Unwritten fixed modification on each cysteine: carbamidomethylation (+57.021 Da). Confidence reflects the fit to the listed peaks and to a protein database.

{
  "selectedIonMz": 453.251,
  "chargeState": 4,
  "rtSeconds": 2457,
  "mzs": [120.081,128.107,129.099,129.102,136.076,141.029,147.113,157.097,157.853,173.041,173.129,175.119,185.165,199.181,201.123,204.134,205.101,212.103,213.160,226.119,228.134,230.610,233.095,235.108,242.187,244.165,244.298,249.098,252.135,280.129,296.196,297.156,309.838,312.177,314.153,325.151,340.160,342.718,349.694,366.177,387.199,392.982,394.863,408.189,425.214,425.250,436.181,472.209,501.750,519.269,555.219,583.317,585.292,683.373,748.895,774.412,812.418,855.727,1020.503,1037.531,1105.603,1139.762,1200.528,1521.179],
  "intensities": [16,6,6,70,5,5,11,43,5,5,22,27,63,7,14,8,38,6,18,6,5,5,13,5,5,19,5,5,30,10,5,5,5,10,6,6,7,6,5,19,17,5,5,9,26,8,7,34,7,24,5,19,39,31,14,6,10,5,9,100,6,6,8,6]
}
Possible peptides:
1. IVTMSLKPQNILCHR [secure]
Modifications: only the fixed ones | Elemental formula: C78H136N24O21S2 | Calculated mass: 1808.9753 Da | Share of listed intensity explained: 54% | Bonds covered: 11 of 14 | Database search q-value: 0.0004 | Taxon: Escherichia coli
Peak annotations: 175.119 is y1; 312.177 is y2; 472.209 is y3; 585.292 is y4; 349.694 is y5^2+; 812.418 is y6; 1037.531 is y8; 519.269 is y8^2+; 583.317 is y9^2+; 683.373 is y11^2+; 748.895 is y12^2+; 213.160 is b2; 1020.503 is y8-NH3; 296.196 is b3-H2O; 185.165 is a2; 173.129 is int. VT-CO; 201.123 is int. VT; 205.101 is int. TM-CO; 226.119 is int. PQ; 228.134 is int. NI; 233.095 is int. TM; 242.187 is int. LK; 340.160 is int. PQN

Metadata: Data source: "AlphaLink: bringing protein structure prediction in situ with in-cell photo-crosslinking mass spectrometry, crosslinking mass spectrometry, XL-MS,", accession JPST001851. The origin of the sample is Escherichia coli. Photo-leucine labelled E. coli UV-crosslinked in cells; membrane enrichment, SDS-PAGE in-gel trypsin digestion, SCX then SEC fractionation; C18 nanoLC on Orbitrap Fusion Lumos, DDA, decision-tree HCD, Orbitrap MS2. Sample conditions: run type: fraction series; strain: K12; material: cells; treatment: photo-leucine labelling and in-cell UV crosslinking; dose: 0.75 mM photo-leucine; time: 22 h growth; medium: M9 minimal medium with 0.2% glucose; extract: membrane fraction, crosslinked peptides enriched by SCX and SEC; fraction: SCX20_SEC10. For digestion, trypsin was used. The data come from Orbitrap Fusion Lumos.